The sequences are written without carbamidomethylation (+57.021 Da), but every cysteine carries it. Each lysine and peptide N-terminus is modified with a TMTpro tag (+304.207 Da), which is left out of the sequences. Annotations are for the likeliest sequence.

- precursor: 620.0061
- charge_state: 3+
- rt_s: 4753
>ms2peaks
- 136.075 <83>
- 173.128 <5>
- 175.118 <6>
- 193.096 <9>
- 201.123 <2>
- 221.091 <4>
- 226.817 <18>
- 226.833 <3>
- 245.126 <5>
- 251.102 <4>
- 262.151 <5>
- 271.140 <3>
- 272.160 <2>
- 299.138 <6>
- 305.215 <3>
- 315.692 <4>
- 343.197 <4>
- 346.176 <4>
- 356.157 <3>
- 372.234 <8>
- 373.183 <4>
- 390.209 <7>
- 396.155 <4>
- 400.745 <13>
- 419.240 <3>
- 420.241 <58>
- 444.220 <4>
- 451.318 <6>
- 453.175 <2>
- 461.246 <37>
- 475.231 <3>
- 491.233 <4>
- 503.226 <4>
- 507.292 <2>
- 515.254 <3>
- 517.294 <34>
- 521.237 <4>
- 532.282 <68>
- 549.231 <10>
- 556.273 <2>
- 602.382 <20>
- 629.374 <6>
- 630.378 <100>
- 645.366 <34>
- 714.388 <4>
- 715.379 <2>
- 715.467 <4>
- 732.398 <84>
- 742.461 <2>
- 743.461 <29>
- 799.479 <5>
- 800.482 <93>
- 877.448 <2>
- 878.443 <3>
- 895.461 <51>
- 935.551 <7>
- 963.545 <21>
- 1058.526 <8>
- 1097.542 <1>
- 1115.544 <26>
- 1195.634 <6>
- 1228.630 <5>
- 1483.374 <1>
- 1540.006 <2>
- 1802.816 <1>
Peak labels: 175.118 = y(1); 262.151 = y(2); 390.209 = y(3); 461.246 = y(4); 532.282 = y(5); 645.366 = y(6); 732.398 = y(7); 895.461 = y(8); 1058.526 = y(9); 1115.544 = y(10); 1228.630 = y(11); 420.241 = b(1); 517.294 = b(2); 630.378 = b(3); 743.461 = b(4); 800.482 = b(5); 963.545 = b(6); 245.126 = y(2)-NH3; 373.183 = y(3)-NH3; 444.220 = y(4)-NH3; 515.254 = y(5)-NH3; 714.388 = y(7)-H2O; 715.379 = y(7)-NH3; 877.448 = y(8)-H2O; 878.443 = y(8)-NH3; 1097.542 = y(10)-H2O; 1195.634 = b(8)-H2O; 602.382 = a(3); 715.467 = a(4); 935.551 = a(6); 173.128 = int(SI-CO); 193.096 = int(GY-CO); 201.123 = int(SI); 221.091 = int(GY); 251.102 = int(YS); 271.140 = int(AAQ); 272.160 = int(SIA); 343.197 = int(SIAA); 136.075 = Imm-Y; 305.215 = intact tag
Possible sequences:
1) DPLLGYYSIAAQSR	99%
Mods: only the fixed ones
Chemical formula: C78[13C]7H133N19[15N]2O25
Theoretical neutral mass: 1856.9957 Da
Bonds covered: 13 of 13
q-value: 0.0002
From protein: Soluble lytic murein transglycosylase (Bd2711, Q6MJQ8)
Position in protein: 410-423
Taxon: Bdellovibrio bacteriovorus
Residues the ladder does not order: none

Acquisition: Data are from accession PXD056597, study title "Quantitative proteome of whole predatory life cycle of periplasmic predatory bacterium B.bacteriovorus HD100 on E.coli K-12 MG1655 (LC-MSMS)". In terms of species, the sample is from Bdellovibrio bacteriovorus HD100. The sample: strain: HD100 and K-12 MG1655; material: cell pellet; genotype: wild type; medium: Ca/HEPES buffer. The protease used was trypsin. Which instrument? Orbitrap Fusion Lumos.